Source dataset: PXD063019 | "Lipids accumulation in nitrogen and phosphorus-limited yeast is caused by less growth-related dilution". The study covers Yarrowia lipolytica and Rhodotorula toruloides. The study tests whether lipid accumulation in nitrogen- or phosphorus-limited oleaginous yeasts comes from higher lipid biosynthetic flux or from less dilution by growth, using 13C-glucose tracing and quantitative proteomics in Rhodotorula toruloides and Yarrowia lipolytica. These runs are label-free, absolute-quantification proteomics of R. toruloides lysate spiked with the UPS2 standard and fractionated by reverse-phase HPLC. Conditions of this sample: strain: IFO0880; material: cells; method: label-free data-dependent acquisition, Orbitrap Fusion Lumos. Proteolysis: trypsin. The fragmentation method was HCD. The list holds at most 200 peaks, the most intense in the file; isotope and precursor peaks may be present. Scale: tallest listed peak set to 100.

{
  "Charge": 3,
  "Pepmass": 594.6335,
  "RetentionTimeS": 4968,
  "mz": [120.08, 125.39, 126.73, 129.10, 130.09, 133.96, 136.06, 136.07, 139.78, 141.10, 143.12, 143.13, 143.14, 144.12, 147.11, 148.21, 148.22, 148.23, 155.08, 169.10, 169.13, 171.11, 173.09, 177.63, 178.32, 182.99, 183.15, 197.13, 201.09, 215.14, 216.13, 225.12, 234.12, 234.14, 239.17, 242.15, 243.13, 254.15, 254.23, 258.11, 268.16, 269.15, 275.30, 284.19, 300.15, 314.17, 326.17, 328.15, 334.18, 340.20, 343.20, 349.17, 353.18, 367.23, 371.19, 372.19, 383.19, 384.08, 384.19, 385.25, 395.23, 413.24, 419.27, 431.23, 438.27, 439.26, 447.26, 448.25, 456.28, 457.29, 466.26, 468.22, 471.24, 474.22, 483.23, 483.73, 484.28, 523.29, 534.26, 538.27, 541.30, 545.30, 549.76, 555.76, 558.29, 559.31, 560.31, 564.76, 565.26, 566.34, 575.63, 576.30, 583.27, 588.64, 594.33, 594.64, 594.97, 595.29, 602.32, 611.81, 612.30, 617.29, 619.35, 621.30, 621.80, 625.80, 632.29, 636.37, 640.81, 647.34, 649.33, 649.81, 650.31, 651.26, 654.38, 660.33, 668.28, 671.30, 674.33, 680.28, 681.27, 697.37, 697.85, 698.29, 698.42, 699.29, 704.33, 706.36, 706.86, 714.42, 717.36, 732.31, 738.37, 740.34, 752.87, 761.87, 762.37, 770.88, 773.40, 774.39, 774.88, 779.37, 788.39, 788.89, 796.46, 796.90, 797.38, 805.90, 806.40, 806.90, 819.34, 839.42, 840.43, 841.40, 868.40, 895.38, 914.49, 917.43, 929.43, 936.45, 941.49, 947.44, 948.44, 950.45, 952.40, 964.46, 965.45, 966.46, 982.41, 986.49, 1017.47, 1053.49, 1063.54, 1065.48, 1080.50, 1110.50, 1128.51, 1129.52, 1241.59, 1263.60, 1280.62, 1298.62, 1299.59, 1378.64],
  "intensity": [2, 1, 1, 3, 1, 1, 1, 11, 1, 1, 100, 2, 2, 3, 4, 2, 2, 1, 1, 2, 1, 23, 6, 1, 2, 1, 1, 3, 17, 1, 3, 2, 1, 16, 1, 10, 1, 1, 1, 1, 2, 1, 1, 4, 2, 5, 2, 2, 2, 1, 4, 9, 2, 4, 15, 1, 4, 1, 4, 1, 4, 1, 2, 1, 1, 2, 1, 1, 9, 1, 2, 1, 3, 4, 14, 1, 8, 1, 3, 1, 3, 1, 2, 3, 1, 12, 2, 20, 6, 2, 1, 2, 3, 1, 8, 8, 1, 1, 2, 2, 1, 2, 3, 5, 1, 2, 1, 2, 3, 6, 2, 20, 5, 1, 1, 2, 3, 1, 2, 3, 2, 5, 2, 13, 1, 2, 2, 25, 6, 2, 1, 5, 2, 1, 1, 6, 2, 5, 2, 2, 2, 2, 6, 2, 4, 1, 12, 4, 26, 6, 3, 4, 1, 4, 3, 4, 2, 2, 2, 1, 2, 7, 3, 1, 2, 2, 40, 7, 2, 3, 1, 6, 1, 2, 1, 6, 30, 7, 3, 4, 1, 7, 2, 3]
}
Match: GIAELGIYPAVDPLDSK with an aluminium ion in place of three protons (+23.958 Da); the site is not settled - 0.90
Interpreted peaks: y1 (147.11); y2 (234.14); y3 (349.17); y5 (559.31); y6 (698.29); y8 (868.40); y9 (965.45); y9 2+ (483.23); y10 (1128.51); y10 2+ (564.76); y11 (1241.59); y11 2+ (621.30); y12 (1298.62); y12 2+ (649.81); y13 2+ (706.36); y14 2+ (770.88); y15 2+ (806.40); y16 3+ (575.63); b2 (171.11); b3 (242.15); b4 (371.19); b5 (484.28); b6 (541.30); b7 (654.38); b9 (914.49); y1-H2O (129.10); y1-NH3 (130.09); y2-H2O (216.13); y6-H2O (680.28); y6-NH3 (681.27); y9-H2O (947.44); y9-H2O 2+ (474.22); y10-H2O (1110.50); y10-H2O 2+ (555.76); y11-H2O 2+ (612.30); y12-H2O (1280.62); y12-H2O 2+ (640.81); y14-H2O 2+ (761.87); y15-H2O 2+ (797.38); b4-H2O (353.18); b5-H2O (466.26); b6-H2O (523.29); b7-H2O (636.37); a2 (143.12); a4 (343.20); a5 (456.28); prec-H2O 3+ (588.64); int(PA-CO) (141.10); int(PA) (169.10); int(AE-CO) (173.09); int(AE) (201.09); int(EL-CO) (215.14); int(EL-H2O) (225.12); int(EL) (243.13); int(PAV) (268.16); int(LGI) (284.19); int(ELG) (300.15); int(IAE) (314.17); int(PLD) (326.17); int(GIY) (334.18); int(ELGI) (413.24); int(GIYP) (431.23); int(LGIY) (447.26); int(PAVD[Cation:Al]PL) (617.29); imm Y (136.07); a2 isotope (144.12); b4 isotope (372.19); y9 2+ isotope (483.73); y5 isotope (560.31); y10 2+ isotope (565.26); y11 2+ isotope (621.80); y12 2+ isotope (650.31); y6 isotope (699.29); y13 2+ isotope (706.86); y14-H2O 2+ isotope (762.37); y15 2+ isotope (806.90); y9-H2O isotope (948.44); y9 isotope (966.46); y10 isotope (1129.52)